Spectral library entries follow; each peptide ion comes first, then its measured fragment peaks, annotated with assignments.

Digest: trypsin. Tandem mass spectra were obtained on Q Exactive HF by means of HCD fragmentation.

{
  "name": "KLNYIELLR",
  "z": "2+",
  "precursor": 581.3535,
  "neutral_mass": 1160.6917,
  "mz": [120.08, 129.10, 130.07, 130.09, 136.08, 143.12, 147.11, 157.13, 158.09, 159.08, 159.09, 169.13, 171.11, 173.13, 175.12, 183.11, 183.15, 185.13, 185.16, 186.12, 187.14, 197.13, 197.16, 199.18, 200.14, 201.12, 211.11, 211.14, 213.16, 215.14, 219.11, 227.18, 228.13, 233.16, 235.11, 254.15, 263.10, 288.20, 327.20, 422.18, 468.26, 535.27, 559.32, 614.30, 615.28, 643.42, 649.31, 672.41, 727.38, 731.37, 743.44, 744.34, 746.42, 797.46, 806.48, 823.42, 835.39, 859.51, 890.51, 920.52, 934.46, 1033.61, 1048.50, 1049.49],
  "intensity": [999, 971, 96, 127, 810, 111, 239, 111, 118, 71, 244, 71, 92, 125, 598, 180, 121, 83, 464, 108, 184, 81, 82, 168, 127, 163, 137, 69, 122, 159, 78, 72, 678, 83, 308, 121, 69, 471, 71, 134, 70, 116, 78, 110, 80, 115, 397, 70, 94, 130, 109, 76, 106, 70, 139, 93, 539, 86, 100, 392, 266, 234, 77, 105],
  "ann": ["", "", "", "", "immonium Y", "", "", "", "y1-NH3", "", "", "", "", "", "y1", "", "", "", "", "", "", "", "", "", "", "", "", "", "", "", "", "", "", "", "", "", "", "y2", "", "", "", "", "", "", "", "y5", "", "", "", "", "", "", "", "", "y6", "", "", "", "", "y7", "", "y8", "", ""]
}
Certainty: 0.99

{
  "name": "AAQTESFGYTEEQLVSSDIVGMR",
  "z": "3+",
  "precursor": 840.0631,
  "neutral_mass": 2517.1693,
  "mz": [120.08, 129.07, 129.10, 136.08, 143.08, 147.08, 147.11, 159.09, 175.12, 183.11, 185.13, 185.16, 197.13, 200.10, 200.14, 201.12, 212.10, 213.09, 213.16, 214.16, 228.13, 230.11, 231.10, 240.10, 241.08, 242.15, 249.16, 258.11, 259.09, 271.14, 290.10, 306.16, 346.15, 354.18, 355.16, 360.14, 363.18, 369.14, 372.19, 387.15, 462.25, 483.22, 488.20, 501.23, 502.25, 570.26, 575.34, 588.27, 667.27, 690.37, 699.31, 717.31, 774.34, 777.39, 792.35, 864.43, 937.41, 955.42, 963.49, 1038.45, 1056.45, 1076.58, 1204.64, 1333.67],
  "intensity": [137, 104, 100, 392, 113, 48, 73, 37, 204, 48, 94, 75, 42, 55, 88, 36, 82, 93, 43, 44, 56, 60, 127, 113, 75, 79, 39, 92, 71, 122, 37, 39, 42, 53, 38, 67, 230, 51, 84, 44, 139, 87, 61, 70, 40, 56, 247, 47, 42, 120, 41, 44, 36, 265, 38, 999, 44, 69, 657, 38, 41, 220, 73, 45],
  "ann": ["immonium F", "", "", "immonium Y", "b2", "", "", "", "y1", "", "", "internal LV-CO", "", "internal AQ", "", "", "internal QT-H2O", "internal TE-H2O", "internal LV", "internal QL-CO", "", "internal QT", "internal TE", "internal EQ-H2O", "internal EE-H2O", "internal QL", "", "internal EQ", "internal EE", "b3", "internal SSD", "y2", "y3-NH3", "b4-H2O", "b4-NH3", "internal TEE", "y3", "internal EEQ-H2O", "b4", "internal EEQ", "y4", "b5-H2O", "internal TEEQ", "b5", "", "b6-H2O", "y5", "b6", "", "y6", "", "b7-H2O", "b8-H2O", "y7", "b8", "y8", "b9-H2O", "b9", "y9", "b10-H2O", "", "y10", "y11", "y12"]
}
Certainty: 0.99

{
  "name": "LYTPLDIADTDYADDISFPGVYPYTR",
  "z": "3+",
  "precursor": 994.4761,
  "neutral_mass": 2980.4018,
  "mz": [120.08, 127.09, 129.10, 136.08, 147.11, 155.08, 159.09, 175.12, 183.15, 201.12, 207.11, 211.14, 213.16, 226.16, 229.12, 235.11, 249.16, 254.15, 265.12, 277.15, 298.14, 302.10, 326.17, 332.11, 350.13, 378.20, 389.22, 403.15, 411.26, 415.20, 417.21, 427.22, 439.26, 465.16, 476.75, 510.29, 519.26, 528.29, 536.28, 540.30, 566.21, 625.32, 682.34, 685.36, 699.35, 703.37, 726.37, 798.43, 816.45, 841.39, 855.44, 867.29, 869.48, 887.49, 935.47, 942.44, 952.49, 1099.56, 1186.59, 1200.59, 1218.60, 1256.67, 1299.67, 1305.54],
  "intensity": [415, 24, 41, 371, 26, 171, 24, 81, 41, 79, 37, 29, 26, 43, 23, 29, 123, 136, 28, 141, 41, 39, 162, 23, 31, 77, 44, 30, 32, 37, 41, 54, 63, 45, 86, 36, 65, 31, 330, 27, 51, 59, 25, 52, 268, 48, 37, 110, 62, 63, 172, 37, 26, 33, 33, 32, 999, 137, 291, 24, 54, 23, 27, 41],
  "ann": ["immonium F", "internal PG-CO", "", "immonium Y", "", "internal PG", "", "y1", "internal PL-CO", "internal IS", "internal YA-CO", "internal PL", "", "", "internal LD", "internal YA", "a2", "internal PGV", "internal YT", "b2", "", "internal ADD", "internal PLD", "internal DTD", "internal DYA", "b3", "", "internal ADTD", "", "", "internal PGVY", "internal TPLD", "internal PLDI", "internal DYAD", "y8 2+", "internal PLDIA", "y4-NH3", "", "y4", "", "", "internal PLDIAD", "", "b6-H2O", "y5", "b6", "", "", "b7", "", "y7", "", "b8-H2O", "b8", "y8-NH3", "", "y8", "y9", "y10", "b11-H2O", "b11", "", "y11", ""]
}
Certainty: 0.99

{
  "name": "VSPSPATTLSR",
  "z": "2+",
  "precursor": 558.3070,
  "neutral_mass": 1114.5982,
  "mz": [120.08, 129.10, 130.09, 136.08, 141.10, 143.12, 147.11, 157.10, 157.13, 159.11, 167.08, 169.10, 169.13, 171.11, 171.15, 175.12, 185.09, 185.16, 187.11, 187.14, 197.13, 201.12, 213.09, 213.16, 215.14, 218.15, 226.12, 233.17, 238.12, 244.13, 244.17, 254.11, 261.16, 262.15, 266.15, 270.15, 272.12, 319.20, 331.21, 341.18, 353.18, 364.21, 373.21, 375.23, 428.25, 465.26, 476.28, 515.32, 537.30, 577.33, 630.35, 638.35, 643.41, 648.37, 709.39, 727.41, 745.42, 758.44, 832.45, 842.44, 855.49, 902.45, 929.51, 1016.54],
  "intensity": [375, 370, 87, 118, 104, 43, 141, 414, 37, 230, 59, 134, 25, 27, 25, 156, 528, 95, 158, 32, 34, 28, 48, 33, 30, 37, 25, 330, 26, 31, 33, 28, 68, 30, 27, 29, 49, 37, 35, 56, 34, 30, 170, 35, 69, 34, 78, 175, 27, 242, 34, 26, 109, 204, 44, 40, 999, 79, 313, 67, 299, 75, 382, 45],
  "ann": ["", "", "", "", "", "", "", "internal SP-CO", "", "a2", "internal SP-H2O", "b2-H2O", "", "", "", "y1", "internal SP", "", "b2", "", "internal TL-H2O", "internal LS", "", "", "internal TL", "", "", "", "", "", "", "internal SPS-H2O", "", "y2", "b3-H2O", "internal PAT", "internal SPS", "", "", "", "b4-H2O", "y7-H2O 2+", "y7 2+", "y3", "", "y9 2+", "y4", "", "", "y5", "y6-H2O", "", "", "y6", "", "y7-H2O", "y7", "", "y8", "", "", "", "y9", "y10"]
}
Certainty: 0.99